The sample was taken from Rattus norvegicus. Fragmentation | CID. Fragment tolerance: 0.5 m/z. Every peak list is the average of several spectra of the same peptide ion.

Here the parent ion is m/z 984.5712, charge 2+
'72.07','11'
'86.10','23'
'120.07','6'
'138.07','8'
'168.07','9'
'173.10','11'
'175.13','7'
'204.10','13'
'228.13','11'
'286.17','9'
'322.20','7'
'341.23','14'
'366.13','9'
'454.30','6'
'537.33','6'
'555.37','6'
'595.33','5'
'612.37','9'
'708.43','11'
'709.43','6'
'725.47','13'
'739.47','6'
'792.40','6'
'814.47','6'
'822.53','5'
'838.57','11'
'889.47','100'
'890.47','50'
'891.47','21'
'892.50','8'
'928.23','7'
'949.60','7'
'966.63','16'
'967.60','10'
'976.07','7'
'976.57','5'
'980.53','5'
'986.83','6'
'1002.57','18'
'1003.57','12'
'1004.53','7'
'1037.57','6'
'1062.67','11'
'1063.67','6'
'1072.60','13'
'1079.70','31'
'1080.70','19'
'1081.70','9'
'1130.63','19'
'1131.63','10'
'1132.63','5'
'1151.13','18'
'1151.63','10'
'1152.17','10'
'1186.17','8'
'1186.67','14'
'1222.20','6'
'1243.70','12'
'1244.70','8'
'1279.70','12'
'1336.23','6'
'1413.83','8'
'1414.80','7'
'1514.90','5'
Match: LNLLTGLLQLPPELMFR 0.99
Formula: C92H154N22O23S | Species: Rattus norvegicus
Fragment annotation:
immonium F 120.07
y1+ 175.13
b2+ 228.13
y2+ 322.20
b3+ 341.23
b4+ 454.30
b5-H2O+ 537.33
b5+ 555.37
b6-NH3+ 595.33
b6+ 612.37
b7-NH3+ 708.43
b7-NH3+ iso1 709.43
b7+ 725.47
y6+ 792.40
y14++ 814.47
b8+ 838.57
y7+ 889.47
y7+ iso1 890.47
y16++ 928.23
b9-NH3+ 949.60
b9+ 966.63
b9+ iso1 967.60
y8+ 1002.57
y8+ iso1 1003.57
b10-NH3+ 1062.67
b10-NH3+ iso1 1063.67
b10+ 1079.70
b10+ iso1 1080.70
y9+ 1130.63
y9+ iso1 1131.63
y10+ 1243.70
y10+ iso1 1244.70
y12+ 1413.83
y12+ iso1 1414.80
y13+ 1514.90